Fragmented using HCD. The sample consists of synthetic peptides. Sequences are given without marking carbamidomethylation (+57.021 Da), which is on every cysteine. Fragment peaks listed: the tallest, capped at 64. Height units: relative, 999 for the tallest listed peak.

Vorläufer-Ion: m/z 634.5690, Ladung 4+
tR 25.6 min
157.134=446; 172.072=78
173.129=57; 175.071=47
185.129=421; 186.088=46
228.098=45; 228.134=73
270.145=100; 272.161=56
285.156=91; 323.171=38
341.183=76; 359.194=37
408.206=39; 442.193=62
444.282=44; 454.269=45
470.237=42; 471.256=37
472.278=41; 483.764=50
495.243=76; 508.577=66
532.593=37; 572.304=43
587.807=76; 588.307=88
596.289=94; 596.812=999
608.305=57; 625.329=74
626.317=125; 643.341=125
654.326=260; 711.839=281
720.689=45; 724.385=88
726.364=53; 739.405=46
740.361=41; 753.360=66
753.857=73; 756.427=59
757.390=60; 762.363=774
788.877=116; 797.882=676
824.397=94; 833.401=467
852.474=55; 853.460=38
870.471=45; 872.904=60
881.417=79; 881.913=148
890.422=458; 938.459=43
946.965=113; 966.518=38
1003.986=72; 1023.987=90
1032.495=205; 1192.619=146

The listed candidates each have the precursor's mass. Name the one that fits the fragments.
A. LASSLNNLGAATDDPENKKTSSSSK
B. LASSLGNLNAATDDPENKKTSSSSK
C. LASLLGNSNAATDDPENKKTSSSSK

B = LASSLGNLNAATDDPENKKTSSSSK. How many b and y ions does each candidate match? 22 for A, 27 for B and 20 for C.

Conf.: secure, 99%
Labelled peaks:
m/z 408.206: y4
m/z 495.243: y5
m/z 596.289: y6
m/z 724.385: y7
m/z 852.474: y8
m/z 966.518: y9
m/z 483.764: y9^2
m/z 1192.619: y11
m/z 596.812: y11^2
m/z 654.326: y12^2
m/z 711.839: y13^2
m/z 762.363: y14^2
m/z 508.577: y14^3
m/z 797.882: y15^2
m/z 833.401: y16^2
m/z 890.422: y17^2
m/z 946.965: y18^2
m/z 1003.986: y19^2
m/z 1032.495: y20^2
m/z 726.364: y21^3
m/z 185.129: b2
m/z 272.161: b3
m/z 359.194: b4
m/z 472.278: b5
m/z 643.341: b7
m/z 756.427: b8
m/z 870.471: b9
m/z 587.807: y11-H2O^2
m/z 753.360: y14-H2O^2
m/z 753.857: y14-NH3^2
m/z 788.877: y15-H2O^2
m/z 824.397: y16-H2O^2
m/z 881.417: y17-H2O^2
m/z 881.913: y17-NH3^2
m/z 938.459: y18-NH3^2
m/z 1023.987: y20-NH3^2
m/z 341.183: b4-H2O
m/z 454.269: b5-H2O
m/z 625.329: b7-H2O
m/z 626.317: b7-NH3
m/z 739.405: b8-NH3
m/z 157.134: a2
m/z 444.282: a5
m/z 172.072: GN internal
m/z 175.071: SS internal
m/z 186.088: NA internal
m/z 228.134: NL internal
m/z 285.156: LGN internal
m/z 588.307: y11-H2O^2 M+1